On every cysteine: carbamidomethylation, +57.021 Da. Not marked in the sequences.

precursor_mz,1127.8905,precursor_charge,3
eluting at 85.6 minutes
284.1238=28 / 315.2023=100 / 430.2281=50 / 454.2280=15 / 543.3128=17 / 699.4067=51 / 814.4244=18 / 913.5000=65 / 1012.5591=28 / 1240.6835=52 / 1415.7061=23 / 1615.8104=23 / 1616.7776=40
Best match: ILENDNSAFGFNAQTEQYVDLVVDGVIDPAK
P(correct): 90%
Next best: none found
Modifications: none
Calculated monoisotopic mass: 3380.6412 Da
Precursor mass error: +2.5 ppm
Backbone bonds with an ion: 8 of 30
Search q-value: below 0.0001
Protein: Chaperonin GroEL (groEL, B8H163)
Location: 469-499
Taxon: Caulobacter vibrioides
Precursor neutral mass: 3380.650 Da
Order not fixed by the main ion series: I1-V19, D20-L21, G25-V26, P29-K31
Peak identities:
| m/z | ion |
|---|---|
| 315.20 | y3 |
| 430.23 | y4 |
| 543.31 | y5 |
| 699.41 | y7 |
| 814.42 | y8 |
| 913.50 | y9 |
| 1012.56 | y10 |
| 1240.68 | y12 |
| 284.12 | DPA internal |

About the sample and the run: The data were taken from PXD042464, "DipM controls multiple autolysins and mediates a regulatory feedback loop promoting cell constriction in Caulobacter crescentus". The sample was prepared from Caulobacter vibrioides. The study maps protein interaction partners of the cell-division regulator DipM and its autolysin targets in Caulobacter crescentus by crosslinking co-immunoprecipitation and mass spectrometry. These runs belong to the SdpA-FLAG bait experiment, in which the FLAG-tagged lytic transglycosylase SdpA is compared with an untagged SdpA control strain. Experimental condition: strain: NA1000 derivative; material: cells; extract: anti-FLAG co-immunoprecipitation after formaldehyde crosslinking. Digest: trypsin. Mass spectrometer Q Exactive Plus, fragmentation HCD.